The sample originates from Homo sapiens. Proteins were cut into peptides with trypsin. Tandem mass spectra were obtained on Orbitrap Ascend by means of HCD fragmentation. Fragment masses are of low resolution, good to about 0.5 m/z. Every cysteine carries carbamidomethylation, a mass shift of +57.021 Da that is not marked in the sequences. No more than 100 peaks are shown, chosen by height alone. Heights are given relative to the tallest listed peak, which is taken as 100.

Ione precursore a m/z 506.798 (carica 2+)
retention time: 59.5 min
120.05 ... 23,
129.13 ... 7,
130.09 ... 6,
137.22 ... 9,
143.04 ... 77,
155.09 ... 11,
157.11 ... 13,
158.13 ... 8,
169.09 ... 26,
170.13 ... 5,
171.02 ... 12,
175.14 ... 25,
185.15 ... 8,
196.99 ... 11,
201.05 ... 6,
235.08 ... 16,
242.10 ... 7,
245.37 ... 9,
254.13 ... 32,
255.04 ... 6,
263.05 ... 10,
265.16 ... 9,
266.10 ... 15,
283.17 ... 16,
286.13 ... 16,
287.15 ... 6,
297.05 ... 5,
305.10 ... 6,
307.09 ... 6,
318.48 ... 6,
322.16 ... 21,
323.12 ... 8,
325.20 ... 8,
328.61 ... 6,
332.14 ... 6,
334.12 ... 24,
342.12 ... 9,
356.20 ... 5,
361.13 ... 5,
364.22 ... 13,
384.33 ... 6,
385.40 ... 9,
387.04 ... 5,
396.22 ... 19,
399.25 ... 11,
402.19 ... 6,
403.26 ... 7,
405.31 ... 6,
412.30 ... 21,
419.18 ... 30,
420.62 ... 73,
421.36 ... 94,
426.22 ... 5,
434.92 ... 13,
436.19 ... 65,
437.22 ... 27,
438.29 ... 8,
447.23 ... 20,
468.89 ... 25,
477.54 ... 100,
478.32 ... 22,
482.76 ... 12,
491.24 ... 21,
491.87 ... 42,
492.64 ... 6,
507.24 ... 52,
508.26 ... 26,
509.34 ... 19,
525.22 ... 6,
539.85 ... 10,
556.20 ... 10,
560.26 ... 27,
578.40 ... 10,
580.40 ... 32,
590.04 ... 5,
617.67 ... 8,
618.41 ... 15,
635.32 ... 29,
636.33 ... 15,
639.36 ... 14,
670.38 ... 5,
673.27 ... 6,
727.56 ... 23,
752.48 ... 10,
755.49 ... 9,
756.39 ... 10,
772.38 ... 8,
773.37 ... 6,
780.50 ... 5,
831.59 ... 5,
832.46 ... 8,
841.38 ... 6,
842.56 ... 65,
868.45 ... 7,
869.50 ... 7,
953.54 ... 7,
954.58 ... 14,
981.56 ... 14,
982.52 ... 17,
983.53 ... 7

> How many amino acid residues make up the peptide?
Number of residues: 9.

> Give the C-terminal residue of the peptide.
Lysine (K).

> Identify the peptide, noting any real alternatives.
GLDFALLQK(+8) (99%)

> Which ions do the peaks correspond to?
155.09: y1, 283.17: y2, 396.22: y3, 580.40: y5, 727.56: y6, 842.56: y7, 171.02: b2, 286.13: b3, 137.22: y1-H2O, 265.16: y2-H2O, 841.38: b8-NH3, 143.04: a2, 405.31: a4, 120.05: imm. F

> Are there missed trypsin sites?
There are none.